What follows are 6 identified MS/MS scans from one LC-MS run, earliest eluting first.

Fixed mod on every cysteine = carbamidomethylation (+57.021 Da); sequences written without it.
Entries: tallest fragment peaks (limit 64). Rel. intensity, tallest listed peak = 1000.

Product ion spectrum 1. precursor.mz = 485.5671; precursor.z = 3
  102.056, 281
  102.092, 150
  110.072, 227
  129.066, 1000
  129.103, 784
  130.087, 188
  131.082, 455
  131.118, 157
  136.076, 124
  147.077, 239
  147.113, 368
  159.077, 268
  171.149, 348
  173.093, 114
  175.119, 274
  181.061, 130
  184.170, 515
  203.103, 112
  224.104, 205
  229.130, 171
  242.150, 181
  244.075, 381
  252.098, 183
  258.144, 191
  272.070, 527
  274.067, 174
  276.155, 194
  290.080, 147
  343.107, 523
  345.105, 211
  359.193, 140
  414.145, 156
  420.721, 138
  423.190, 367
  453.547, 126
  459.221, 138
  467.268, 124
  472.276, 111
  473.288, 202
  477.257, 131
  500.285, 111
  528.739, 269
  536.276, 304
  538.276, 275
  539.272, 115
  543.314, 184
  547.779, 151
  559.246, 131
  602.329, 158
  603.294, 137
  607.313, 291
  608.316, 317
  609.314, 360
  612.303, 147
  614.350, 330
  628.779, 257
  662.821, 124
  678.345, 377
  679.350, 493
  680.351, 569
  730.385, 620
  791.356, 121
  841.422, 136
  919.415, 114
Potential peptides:
- VVAEHQDEDASVR [90%]
Molecular formula: C59H95N19O24 | Precursor error: -0.2 ppm | Cleavages seen: 5 of 12 | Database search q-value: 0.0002 | From protein: Nug1, nuclear ribosome-associated GTPase (Nug1, D7G1C4) | Location: 120-132
Interpreted peaks: 175.119 = y1, 791.356 = y7, 919.415 = y8, 528.739 = y9 2+, 628.779 = y11 2+, 171.149 = a2, 102.056 = imm E, 110.072 = imm H
Likely co-fragmented peptide: ECAAIM[Oxidation]EK, charge 2, m/z 484.22; its peaks: 147.113 = y1, 276.155 = y2, 290.080 = b2, 423.190 = y3, 536.276 = y4, 607.313 = y5, 678.345 = y6

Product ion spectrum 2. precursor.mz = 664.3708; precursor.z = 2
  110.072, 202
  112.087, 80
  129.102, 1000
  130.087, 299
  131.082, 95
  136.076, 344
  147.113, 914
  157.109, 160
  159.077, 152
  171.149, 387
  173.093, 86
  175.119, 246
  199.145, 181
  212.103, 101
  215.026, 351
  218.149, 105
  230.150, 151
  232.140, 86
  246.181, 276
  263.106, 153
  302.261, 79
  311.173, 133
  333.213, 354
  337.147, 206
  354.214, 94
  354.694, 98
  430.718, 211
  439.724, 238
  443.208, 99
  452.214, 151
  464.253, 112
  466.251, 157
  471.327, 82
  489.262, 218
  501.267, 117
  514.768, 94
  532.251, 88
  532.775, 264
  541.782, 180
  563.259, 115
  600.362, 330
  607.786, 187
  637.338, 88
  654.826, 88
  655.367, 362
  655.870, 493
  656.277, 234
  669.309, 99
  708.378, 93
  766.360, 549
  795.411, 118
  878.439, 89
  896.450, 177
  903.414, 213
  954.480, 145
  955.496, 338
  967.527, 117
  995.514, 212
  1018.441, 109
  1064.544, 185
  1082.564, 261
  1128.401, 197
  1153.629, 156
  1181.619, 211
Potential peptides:
- RPAPGSAASTVSVK [99%]
Molecular formula: C56H98N18O19 | Precursor error: +1.1 ppm | Cleavages seen: 7 of 13 | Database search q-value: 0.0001 | From protein: START domain-containing protein (Esi_0038_0040, D8LLW7) | Location: 349-362
Interpreted peaks: 147.113 = y1, 246.181 = y2, 333.213 = y3, 637.338 = b7, 708.378 = b8, 354.694 = b8 2+, 795.411 = b9, 896.450 = b10, 995.514 = b11, 1082.564 = b12, 541.782 = b12 2+, 1181.619 = b13, 129.102 = y1-H2O, 130.087 = y1-NH3, 1153.629 = y13-H2O, 878.439 = b10-H2O, 439.724 = b10-H2O 2+, 489.262 = b11-H2O 2+, 1064.544 = b12-H2O, 532.775 = b12-H2O 2+, 967.527 = a11, 655.367 = p-H2O 2+, 112.087 = imm R-NH3, 655.870 = p-H2O 2+ isotope

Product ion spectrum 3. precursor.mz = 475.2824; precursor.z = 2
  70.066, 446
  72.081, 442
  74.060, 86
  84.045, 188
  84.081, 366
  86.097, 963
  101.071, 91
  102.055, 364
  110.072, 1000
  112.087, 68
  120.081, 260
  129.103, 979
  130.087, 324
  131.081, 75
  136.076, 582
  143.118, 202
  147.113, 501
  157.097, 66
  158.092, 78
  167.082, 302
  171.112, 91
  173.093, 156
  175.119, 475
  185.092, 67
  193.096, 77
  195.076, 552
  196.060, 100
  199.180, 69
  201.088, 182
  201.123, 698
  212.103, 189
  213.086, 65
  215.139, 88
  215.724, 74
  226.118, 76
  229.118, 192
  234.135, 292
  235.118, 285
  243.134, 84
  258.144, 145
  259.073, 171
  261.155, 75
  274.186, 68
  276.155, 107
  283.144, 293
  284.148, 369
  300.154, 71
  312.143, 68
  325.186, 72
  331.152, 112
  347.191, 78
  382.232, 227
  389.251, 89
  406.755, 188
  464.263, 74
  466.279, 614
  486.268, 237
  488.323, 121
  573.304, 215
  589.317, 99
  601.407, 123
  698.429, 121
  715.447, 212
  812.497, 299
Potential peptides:
- HPNIVTLR [99%]
Molecular formula: C42H72N14O11 | Precursor error: -0.3 ppm | Cleavages seen: 6 of 7 | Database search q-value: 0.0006 | From protein: non-specific serine/threonine protein kinase (Esi_0000_0326, D8LB98) | Location: 257-264
Interpreted peaks: 175.119 = y1, 389.251 = y3, 488.323 = y4, 601.407 = y5, 715.447 = y6, 812.497 = y7, 406.755 = y7 2+, 235.118 = b2, 158.092 = y1-NH3, 698.429 = y6-NH3, 331.152 = b3-H2O, 466.279 = p-H2O 2+, 325.186 = int PNI, 70.066 = imm P, 72.081 = imm V, 74.060 = imm T, 86.097 = imm L/I, 110.072 = imm H, 112.087 = imm R-NH3

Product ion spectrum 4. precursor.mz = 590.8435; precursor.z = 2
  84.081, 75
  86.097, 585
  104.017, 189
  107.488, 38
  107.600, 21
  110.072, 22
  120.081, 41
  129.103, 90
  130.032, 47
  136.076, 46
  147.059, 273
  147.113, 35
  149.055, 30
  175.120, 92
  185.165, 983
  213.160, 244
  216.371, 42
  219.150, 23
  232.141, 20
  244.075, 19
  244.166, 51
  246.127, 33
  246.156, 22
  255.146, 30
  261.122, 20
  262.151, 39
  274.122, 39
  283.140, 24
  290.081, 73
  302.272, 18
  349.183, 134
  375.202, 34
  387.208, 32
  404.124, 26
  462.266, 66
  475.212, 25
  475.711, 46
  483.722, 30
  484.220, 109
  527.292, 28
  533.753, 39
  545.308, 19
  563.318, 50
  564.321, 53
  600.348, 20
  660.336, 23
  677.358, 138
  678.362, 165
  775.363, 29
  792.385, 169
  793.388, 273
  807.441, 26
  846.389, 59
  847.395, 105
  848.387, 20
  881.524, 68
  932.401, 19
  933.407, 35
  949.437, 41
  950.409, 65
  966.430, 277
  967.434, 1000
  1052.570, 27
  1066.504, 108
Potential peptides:
- KGNPALTNLPR [90%]
Molecular formula: C51H89N17O15 | Precursor error: +0.0 ppm | Cleavages seen: 4 of 10 | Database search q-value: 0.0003 | From protein: Ferredoxin--nitrite reductase, chloroplastic (Esi_0003_0129, D7FVZ4) | Location: 291-301
Interpreted peaks: 175.120 = y1, 600.348 = y5, 881.524 = y8, 1052.570 = y10, 255.146 = y2-NH3, 283.140 = b3-NH3, 564.321 = b6-NH3, 84.081 = imm K-NH3, 86.097 = imm L/I

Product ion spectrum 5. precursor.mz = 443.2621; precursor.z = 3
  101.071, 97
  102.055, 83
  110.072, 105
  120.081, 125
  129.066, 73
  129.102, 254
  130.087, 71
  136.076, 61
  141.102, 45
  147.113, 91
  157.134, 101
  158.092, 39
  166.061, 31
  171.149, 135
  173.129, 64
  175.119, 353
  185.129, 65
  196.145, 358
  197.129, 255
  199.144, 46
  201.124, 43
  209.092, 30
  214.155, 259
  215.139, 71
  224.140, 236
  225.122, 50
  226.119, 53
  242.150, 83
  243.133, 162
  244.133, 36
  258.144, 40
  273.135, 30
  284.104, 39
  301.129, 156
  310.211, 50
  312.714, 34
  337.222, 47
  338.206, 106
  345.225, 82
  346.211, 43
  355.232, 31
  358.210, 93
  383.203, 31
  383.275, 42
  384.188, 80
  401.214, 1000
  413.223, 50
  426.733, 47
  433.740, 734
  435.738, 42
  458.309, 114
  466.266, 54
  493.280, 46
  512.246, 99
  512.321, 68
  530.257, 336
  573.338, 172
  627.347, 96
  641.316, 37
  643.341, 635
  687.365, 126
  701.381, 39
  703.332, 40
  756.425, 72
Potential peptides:
- RILEDKDLAVR [90%]
Molecular formula: C57H102N18O18 | Precursor error: +1.9 ppm | Cleavages seen: 7 of 10 | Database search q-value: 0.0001 | From protein: ATP-dependent Clp protease ATP-binding subunit clpA homolog (clpC, D1J7B8) | Location: 448-458
Interpreted peaks: 175.119 = y1, 345.225 = y3, 458.309 = y4, 573.338 = y5, 383.275 = b3, 512.321 = b4, 627.347 = b5, 435.738 = b7 2+, 158.092 = y1-NH3, 426.733 = b7-H2O 2+, 102.055 = imm E
Likely co-fragmented peptide: QLLEPER, charge 2, m/z 442.75; its peaks: 242.150 = b2, 355.232 = b3, 401.214 = y3, 530.257 = y4, 643.341 = y5, 756.425 = y6

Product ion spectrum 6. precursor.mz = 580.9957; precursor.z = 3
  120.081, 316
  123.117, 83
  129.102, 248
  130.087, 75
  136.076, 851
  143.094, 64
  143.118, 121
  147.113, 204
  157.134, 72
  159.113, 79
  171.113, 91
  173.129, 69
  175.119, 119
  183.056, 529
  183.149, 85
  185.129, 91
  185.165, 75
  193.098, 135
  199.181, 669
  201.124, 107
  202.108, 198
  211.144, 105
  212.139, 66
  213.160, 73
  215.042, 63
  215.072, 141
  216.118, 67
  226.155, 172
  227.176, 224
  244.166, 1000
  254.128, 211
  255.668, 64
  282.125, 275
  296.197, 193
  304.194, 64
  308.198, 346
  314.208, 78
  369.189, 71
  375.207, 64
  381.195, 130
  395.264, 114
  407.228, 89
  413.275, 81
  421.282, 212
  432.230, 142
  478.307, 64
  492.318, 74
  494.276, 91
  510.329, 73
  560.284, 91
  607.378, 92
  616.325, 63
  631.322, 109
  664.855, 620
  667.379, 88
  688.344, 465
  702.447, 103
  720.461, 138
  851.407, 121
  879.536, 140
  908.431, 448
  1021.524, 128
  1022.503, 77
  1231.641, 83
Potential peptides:
- LISVPPLLGYGAQGMPK [99%]
Molecular formula: C81H133N19O21S | Precursor error: +0.5 ppm | Cleavages seen: 15 of 16 | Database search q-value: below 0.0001 | From protein: peptidylprolyl isomerase (Esi_0059_0047, D8LQ53) | Location: 312-328
Interpreted peaks: 147.113 = y1, 244.166 = y2, 375.207 = y3, 432.230 = y4, 560.284 = y5, 631.322 = y6, 688.344 = y7, 851.407 = y8, 908.431 = y9, 1021.524 = y10, 1231.641 = y12, 616.325 = y12 2+, 664.855 = y13 2+, 227.176 = b2, 314.208 = b3, 413.275 = b4, 510.329 = b5, 607.378 = b6, 720.461 = b7, 129.102 = y1-H2O, 130.087 = y1-NH3, 226.155 = y2-H2O, 296.197 = b3-H2O, 395.264 = b4-H2O, 492.318 = b5-H2O, 702.447 = b7-H2O, 199.181 = a2, 143.118 = int LG-CO, 171.113 = int LG, 173.129 = int IS-CO, 183.149 = int PL-CO, 201.124 = int IS, 211.144 = int PL, 308.198 = int PPL, 421.282 = int PPLL, 136.076 = imm Y

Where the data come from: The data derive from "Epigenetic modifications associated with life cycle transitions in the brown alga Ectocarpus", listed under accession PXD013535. Species of origin: Ectocarpus siliculosus. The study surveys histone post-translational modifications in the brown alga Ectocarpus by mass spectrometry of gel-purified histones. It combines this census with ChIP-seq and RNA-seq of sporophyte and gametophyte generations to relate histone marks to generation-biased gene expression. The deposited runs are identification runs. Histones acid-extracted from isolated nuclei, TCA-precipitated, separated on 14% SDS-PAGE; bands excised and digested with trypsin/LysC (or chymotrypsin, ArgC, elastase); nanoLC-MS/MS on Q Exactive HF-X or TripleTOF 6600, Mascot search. Conditions of this sample: strain: Ec32; material: histones from isolated nuclei; extract: acid-extracted histones, SDS-PAGE gel band, protease digest. Digestion: trypsin. Which instrument and fragmentation? Q Exactive HF-X and HCD.